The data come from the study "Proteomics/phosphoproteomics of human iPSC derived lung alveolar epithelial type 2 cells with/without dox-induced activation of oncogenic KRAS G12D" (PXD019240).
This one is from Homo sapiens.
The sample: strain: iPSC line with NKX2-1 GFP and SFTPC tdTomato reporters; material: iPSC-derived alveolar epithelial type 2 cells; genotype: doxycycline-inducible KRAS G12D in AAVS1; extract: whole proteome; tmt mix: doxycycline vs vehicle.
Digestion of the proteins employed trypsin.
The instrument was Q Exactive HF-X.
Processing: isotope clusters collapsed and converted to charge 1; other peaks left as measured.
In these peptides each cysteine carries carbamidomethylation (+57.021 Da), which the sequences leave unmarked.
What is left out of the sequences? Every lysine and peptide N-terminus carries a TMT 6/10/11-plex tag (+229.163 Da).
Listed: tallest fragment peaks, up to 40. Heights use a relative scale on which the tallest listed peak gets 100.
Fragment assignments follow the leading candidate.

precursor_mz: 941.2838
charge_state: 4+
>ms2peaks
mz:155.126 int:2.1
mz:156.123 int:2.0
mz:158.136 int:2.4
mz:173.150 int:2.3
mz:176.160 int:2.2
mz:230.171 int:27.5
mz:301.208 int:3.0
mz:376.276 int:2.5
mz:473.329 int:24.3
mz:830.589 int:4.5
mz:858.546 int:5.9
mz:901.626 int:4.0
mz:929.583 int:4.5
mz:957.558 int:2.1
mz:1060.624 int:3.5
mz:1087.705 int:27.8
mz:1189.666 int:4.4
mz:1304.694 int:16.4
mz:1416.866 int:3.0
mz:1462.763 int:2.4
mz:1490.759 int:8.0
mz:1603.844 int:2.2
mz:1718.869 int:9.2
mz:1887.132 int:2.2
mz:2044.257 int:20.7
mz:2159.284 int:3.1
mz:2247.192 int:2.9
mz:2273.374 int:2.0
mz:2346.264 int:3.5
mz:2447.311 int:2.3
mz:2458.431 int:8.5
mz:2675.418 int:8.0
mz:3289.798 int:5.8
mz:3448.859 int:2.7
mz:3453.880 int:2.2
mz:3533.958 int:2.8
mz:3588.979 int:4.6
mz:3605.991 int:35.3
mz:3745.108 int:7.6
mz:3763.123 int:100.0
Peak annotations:
- y5, 1087.71
- intact tag, 230.17
- y2, 473.33
- y12, 2044.26
- b8, 1304.69
- b12, 1718.87
- y16, 2458.43
- b10, 1490.76
- b19, 2675.42
- b4, 858.55
- b22, 3289.80
- y3, 830.59
- b5, 929.58
- b7, 1189.67
- y4, 901.63
- b6, 1060.62
- b16, 2346.26
- y13, 2159.28
- y8, 1416.87
- b1, 301.21
- b15, 2247.19
- y1, 376.28
- a10, 1462.76
- b17, 2447.31
- b11, 1603.84
Best candidate: AAKEAMEDGEIDGNKVTLDWAKPK
Confidence in the match: very strong, 99%
Mass error: +0.3 ppm
Intensity explained: 55%
Bond coverage: 17 of 23
Protein's organism: Homo sapiens
Neutral mass: 3761.106 Da
Residues whose order the peaks leave open: A2-E4, G9-E10, G13-K15, L18-D19